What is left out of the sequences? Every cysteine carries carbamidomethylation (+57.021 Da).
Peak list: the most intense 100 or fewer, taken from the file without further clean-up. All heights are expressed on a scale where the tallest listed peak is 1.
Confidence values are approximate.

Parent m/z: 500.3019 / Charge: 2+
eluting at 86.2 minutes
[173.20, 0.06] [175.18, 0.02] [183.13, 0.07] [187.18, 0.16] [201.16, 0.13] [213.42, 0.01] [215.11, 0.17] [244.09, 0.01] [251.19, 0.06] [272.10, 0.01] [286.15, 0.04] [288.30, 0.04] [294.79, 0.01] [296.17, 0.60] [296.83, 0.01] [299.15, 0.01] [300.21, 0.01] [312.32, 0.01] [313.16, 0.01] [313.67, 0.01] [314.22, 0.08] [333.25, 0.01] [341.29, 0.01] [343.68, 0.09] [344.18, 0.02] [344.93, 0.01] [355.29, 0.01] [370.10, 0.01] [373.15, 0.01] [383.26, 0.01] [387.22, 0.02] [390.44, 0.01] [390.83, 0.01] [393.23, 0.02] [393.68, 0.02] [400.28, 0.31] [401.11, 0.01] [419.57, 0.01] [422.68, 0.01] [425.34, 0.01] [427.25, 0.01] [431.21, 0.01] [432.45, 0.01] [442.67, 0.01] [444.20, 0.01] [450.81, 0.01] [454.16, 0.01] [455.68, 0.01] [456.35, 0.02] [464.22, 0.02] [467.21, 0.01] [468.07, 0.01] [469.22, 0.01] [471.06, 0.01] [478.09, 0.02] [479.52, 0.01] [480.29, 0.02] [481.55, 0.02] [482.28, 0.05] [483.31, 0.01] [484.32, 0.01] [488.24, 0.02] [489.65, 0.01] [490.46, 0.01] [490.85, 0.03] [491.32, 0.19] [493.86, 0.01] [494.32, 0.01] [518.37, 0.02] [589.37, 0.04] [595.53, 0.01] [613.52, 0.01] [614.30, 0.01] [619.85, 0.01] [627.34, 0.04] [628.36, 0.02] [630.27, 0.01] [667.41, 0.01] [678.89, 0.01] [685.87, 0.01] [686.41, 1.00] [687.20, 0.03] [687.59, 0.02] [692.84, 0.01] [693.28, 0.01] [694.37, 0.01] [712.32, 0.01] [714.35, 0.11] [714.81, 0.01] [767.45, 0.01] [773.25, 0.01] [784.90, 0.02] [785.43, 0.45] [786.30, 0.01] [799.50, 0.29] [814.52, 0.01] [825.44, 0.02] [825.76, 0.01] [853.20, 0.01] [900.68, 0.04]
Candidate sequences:
- VTLPAMVLR (99%)
Modified residues: none
Formula: C45H82N12O11S
Error: -5.4 ppm
Cleavages seen: 8 of 8
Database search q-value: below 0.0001
Observed mass: 998.589 Da
Order taken from the database: none
Ion assignments: 173.20: a2, 175.18: y1, 183.13: b2-H2O, 201.16: b2, 286.15: a3, 288.30: y2, 296.17: b3-H2O, 314.22: b3, 343.68: y6++, 387.22: y3, 400.28: y7++, 482.28: b5, 483.31: b5 iso1, 491.32: precursor-H2O++, 518.37: y4, 589.37: y5, 686.41: y6, 799.50: y7, 900.68: y8

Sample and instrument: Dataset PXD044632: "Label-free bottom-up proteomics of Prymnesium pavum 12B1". Origin (species): Prymnesium parvum. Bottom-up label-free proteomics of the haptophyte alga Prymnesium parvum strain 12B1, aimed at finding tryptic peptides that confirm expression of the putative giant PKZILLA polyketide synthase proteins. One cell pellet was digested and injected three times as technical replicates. Experimental condition: strain: 12B1; material: lyophilized cell pellet; extract: tryptic peptides (urea/SDS lysate). The proteins underwent trypsin digestion. Acquisition details: instrument Orbitrap Fusion, fragmentation CID. Fragment m/z values are accurate only to about 0.5.